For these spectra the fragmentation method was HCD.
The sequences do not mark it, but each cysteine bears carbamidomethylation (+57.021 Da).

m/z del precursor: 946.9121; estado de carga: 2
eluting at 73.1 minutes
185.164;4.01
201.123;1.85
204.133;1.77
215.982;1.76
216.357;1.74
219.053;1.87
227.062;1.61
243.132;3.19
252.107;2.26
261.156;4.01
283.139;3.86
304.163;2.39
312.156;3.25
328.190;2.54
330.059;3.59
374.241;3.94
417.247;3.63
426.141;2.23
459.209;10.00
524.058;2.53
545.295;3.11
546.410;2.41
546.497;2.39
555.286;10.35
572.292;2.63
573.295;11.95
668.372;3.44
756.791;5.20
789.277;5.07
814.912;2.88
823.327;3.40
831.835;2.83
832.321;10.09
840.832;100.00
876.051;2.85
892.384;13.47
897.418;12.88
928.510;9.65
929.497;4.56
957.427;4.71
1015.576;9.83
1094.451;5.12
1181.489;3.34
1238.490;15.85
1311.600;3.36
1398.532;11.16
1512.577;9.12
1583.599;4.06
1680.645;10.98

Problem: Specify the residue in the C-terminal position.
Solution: R, that is, arginine.

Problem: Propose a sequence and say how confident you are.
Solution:
1. VLPANCGSSDGCEELER, near certain

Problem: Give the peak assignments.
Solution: 185.164 a2 | 283.139 PAN internal | 304.163 y2 | 417.247 y3 | 756.791 y13^2 | 831.835 y15-H2O^2 | 832.321 y15-NH3^2 | 840.832 y15^2 | 892.384 y7 | 1094.451 y9 | 1181.489 y10 | 1238.490 y11 | 1398.532 y12 | 1512.577 y13 | 1583.599 y14 | 1680.645 y15

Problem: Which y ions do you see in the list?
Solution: y2, y3, y7, y9, y10, y11, y12, y13, y14 and y15.

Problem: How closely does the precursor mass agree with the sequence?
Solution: The error is +3.0 ppm, given a calculated m/z of 946.9093.

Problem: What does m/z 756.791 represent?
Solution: The ion y13^2 accounts for m/z 756.791: the last 13 residues (NCGSSDGCEELER), charge 2+.

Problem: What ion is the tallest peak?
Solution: The peak at m/z 840.832 is assigned to y15^2, which represents the last 15 residues (PANCGSSDGCEELER), charge 2+.